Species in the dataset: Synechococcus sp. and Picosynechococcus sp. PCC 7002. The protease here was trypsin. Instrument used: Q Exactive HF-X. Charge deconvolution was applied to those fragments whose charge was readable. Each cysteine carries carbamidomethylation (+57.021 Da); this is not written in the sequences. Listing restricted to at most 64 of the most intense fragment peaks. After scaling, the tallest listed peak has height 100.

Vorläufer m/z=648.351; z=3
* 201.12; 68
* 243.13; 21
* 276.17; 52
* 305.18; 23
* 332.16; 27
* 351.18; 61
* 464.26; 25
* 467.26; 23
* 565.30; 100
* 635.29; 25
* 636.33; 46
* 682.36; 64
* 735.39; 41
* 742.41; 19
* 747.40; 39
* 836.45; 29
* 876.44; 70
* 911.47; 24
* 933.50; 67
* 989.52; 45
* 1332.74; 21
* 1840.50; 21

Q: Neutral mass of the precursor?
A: It is 1942.031 Da, since (m/z − 1.00728) × 3 gives that value.

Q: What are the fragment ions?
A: [(305.18, "y3 +ASK"), (565.30, "y5 +PY"), (636.33, "y6 +A"), (735.39, "y7 +V"), (836.45, "y8 +T"), (933.50, "y9 +P"), (467.26, "y9^2"), (1332.74, "y13"), (351.18, "b3 +VNH"), (464.26, "b4 +L"), (682.36, "b6 +FA"), (201.12, "int. TV"), (332.16, "int. APY")]

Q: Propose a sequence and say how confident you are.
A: VNHLFALTNPTVAPYASK
Estimated confidence: very high, 99%

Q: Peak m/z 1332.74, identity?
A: m/z 1332.74 is assigned as y13, that is, the last 13 residues (ALTNPTVAPYASK), charge 1+.

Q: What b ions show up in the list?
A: b3, b4 and b6.

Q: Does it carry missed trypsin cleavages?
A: No site was missed.

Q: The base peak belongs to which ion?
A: m/z 565.30, ion y5, the last 5 residues (PYASK), charge 1+.